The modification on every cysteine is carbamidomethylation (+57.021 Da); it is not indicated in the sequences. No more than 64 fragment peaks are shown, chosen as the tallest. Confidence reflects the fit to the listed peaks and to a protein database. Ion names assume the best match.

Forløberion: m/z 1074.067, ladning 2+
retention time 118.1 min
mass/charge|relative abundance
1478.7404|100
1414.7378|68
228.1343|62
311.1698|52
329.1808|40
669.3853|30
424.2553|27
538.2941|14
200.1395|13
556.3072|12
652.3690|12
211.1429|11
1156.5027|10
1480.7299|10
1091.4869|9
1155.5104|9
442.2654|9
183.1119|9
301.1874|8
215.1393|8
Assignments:
ion	m/z
a2	200.14
internal-IP	211.14
internal-LT	215.14
b2	228.13
a3	301.19
b3-H2O	311.17
b3	329.18
b4-H2O	424.26
b4	442.27
b5-H2O	538.29
b5	556.31
b6-NH3	652.37
b6	669.39
y11	1155.51
y14-CH4SO	1414.74
y14	1478.74
Matches: {"NLTLNIPIITAAM(ox)DTVTDSK": 0.90}
PTMs: oxidation on M13
Molecular formula: C92H159N23O33S
Theoretical neutral mass: 2146.1191 Da
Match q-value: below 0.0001
Taxon: Streptococcus mutans
Precursor neutral mass: 2146.119 Da
Order not fixed by the main ion series: N1-L2, P7-I9, T10-K20

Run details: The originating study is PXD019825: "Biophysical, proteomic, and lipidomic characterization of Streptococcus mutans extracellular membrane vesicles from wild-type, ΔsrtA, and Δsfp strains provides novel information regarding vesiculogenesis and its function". The sample originates from Streptococcus mutans serotype C. Conditions of this sample: material: cytoplasmic membrane; medium: Terleckyj defined medium; genotype: sfp deletion. The peptides result from digestion with trypsin. The data come from Q Exactive HF.